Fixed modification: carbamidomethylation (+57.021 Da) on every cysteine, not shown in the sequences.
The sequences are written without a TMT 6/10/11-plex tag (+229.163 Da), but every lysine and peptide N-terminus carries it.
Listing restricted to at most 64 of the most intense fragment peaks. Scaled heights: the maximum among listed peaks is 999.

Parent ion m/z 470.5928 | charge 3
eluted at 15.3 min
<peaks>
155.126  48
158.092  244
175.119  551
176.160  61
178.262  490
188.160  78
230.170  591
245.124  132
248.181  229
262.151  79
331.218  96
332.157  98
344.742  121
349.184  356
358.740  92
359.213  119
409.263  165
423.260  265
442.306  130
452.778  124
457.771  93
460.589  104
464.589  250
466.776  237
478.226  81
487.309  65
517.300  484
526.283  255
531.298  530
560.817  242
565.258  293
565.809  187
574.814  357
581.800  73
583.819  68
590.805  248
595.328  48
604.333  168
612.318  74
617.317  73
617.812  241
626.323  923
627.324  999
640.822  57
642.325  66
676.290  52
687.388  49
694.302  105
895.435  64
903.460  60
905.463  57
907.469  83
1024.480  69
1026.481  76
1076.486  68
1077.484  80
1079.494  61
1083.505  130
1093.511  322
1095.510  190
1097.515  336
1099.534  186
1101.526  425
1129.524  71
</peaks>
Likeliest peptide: EKESESSR
Conf.: 0.99
Other contenders: n/a
Mods: only the fixed ones
Formula: C52[13C]8H102N14[15N]2O22
Monoisotopic mass: 1408.7564 Da
Mass error: +0.1 ppm
Backbone bonds with an ion: 7 of 7
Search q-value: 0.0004
Neutral mass: 1408.757 Da
Ion assignments: 175.119 -> y1, 262.151 -> y2, 349.184 -> y3, 478.226 -> y4, 565.258 -> y5, 694.302 -> y6, 526.283 -> y7++, 359.213 -> b1, 358.740 -> b2++, 423.260 -> b3++, 466.776 -> b4++, 531.298 -> b5++, 574.814 -> b6++, 158.092 -> y1-NH3, 245.124 -> y2-NH3, 332.157 -> y3-NH3, 676.290 -> y6-H2O, 457.771 -> b4-H2O++, 565.809 -> b6-H2O++, 331.218 -> a1, 464.589 -> parent-H2O+++, 230.170 -> whole tag

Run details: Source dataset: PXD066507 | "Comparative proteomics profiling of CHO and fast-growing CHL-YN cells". The sample material stems from Cricetulus griseus. Conditions of this sample: tmt channels: CHO-K1-IgG cells, CHL-YN-IgG cells, lung tissue (triplicates); fraction: 23. Protease used: trypsin. The mass spectrometer used was Orbitrap Fusion Lumos, with HCD as the fragmentation method.